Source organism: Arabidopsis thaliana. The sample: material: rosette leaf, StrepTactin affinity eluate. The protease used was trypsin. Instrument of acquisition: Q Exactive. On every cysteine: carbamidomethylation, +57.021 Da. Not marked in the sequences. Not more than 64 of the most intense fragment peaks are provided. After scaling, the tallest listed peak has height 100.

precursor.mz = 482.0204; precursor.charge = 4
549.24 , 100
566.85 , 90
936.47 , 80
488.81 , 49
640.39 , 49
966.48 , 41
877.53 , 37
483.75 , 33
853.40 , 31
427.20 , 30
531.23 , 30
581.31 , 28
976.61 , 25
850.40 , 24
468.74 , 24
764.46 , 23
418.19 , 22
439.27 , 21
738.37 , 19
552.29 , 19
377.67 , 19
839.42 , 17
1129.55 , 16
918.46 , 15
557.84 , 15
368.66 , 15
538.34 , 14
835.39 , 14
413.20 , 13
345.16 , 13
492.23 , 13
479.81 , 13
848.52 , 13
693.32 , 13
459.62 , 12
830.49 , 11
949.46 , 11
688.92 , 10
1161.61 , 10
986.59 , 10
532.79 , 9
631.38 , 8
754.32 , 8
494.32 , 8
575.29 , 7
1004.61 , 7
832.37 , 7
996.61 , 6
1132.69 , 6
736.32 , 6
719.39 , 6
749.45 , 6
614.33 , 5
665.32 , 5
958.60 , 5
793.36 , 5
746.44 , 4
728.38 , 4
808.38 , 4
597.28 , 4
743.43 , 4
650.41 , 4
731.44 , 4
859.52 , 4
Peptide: HPQEGPFGVVINRPLHK (99%)
Molecular formula: C88H137N27O22 | Precursor mass error: +4.8 ppm | Backbone bonds with an ion: 10 of 16 | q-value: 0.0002 | Observed mass: 1924.052 Da
Peak annotations: 494.32 y(4), 650.41 y(5), 764.46 y(6), 877.53 y(7), 439.27 y(7) 2+, 976.61 y(8), 488.81 y(8) 2+, 538.34 y(9) 2+, 1132.69 y(10), 566.85 y(10) 2+, 640.39 y(11) 2+, 688.92 y(12) 2+, 459.62 y(12) 3+, 492.23 b(4), 549.24 b(5), 793.36 b(7), 850.40 b(8), 949.46 b(9), 1161.61 b(11), 581.31 b(11) 2+, 345.16 b(3)-H2O, 531.23 b(5)-H2O, 832.37 b(8)-H2O